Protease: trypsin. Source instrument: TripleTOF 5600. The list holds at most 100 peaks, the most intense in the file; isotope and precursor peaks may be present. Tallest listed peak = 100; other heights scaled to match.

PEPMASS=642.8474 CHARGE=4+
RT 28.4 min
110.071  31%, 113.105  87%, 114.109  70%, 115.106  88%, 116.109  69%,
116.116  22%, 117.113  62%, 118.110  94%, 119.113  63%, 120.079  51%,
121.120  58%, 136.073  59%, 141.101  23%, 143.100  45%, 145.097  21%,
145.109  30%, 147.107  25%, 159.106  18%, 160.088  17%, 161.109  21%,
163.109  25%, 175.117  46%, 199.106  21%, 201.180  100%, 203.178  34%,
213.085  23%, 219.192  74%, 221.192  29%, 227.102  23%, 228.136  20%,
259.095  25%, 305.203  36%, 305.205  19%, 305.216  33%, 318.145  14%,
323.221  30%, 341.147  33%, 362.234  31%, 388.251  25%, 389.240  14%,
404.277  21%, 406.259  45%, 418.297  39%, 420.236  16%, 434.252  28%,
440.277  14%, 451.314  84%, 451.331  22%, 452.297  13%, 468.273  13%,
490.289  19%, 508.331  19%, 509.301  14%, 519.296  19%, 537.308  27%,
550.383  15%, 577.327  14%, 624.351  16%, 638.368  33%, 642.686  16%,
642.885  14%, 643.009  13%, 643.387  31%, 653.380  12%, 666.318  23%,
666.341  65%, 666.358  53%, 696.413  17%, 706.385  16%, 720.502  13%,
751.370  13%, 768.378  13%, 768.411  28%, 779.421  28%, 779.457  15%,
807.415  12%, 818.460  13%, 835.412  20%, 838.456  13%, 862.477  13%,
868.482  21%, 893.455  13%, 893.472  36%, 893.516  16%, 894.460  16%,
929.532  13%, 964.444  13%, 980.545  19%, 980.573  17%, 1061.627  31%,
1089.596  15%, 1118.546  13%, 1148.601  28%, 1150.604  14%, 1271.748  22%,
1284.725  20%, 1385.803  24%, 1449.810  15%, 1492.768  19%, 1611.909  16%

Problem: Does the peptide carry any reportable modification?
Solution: Yes, list an iTRAQ 8-plex tag on the N-terminus, oxidation on M11 and an iTRAQ 8-plex tag on K16.

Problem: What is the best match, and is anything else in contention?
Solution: (itraq8)-TMEINPENPIM(ox)EELRK(itraq8) - very strong

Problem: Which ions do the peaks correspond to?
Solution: reporter = 113.105, reporter = 114.109, reporter = 115.106, reporter = 116.109, reporter = 116.116, reporter = 117.113, reporter = 118.110, reporter = 119.113, reporter = 121.120, b1 = 406.259, y1 = 451.314, a2 = 509.301, b2-H2O = 519.296, b2 = 537.308, b3 = 666.341, y3 = 720.502, b4 = 779.421, y11 2+ = 838.456, b5 = 893.472, y6-CH4SO = 1061.627, y9-CH4SO = 1385.803, y9 = 1449.810

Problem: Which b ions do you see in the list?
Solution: b1, b2, b3, b4 and b5.

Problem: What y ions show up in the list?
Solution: y1, y3, y9 and y11.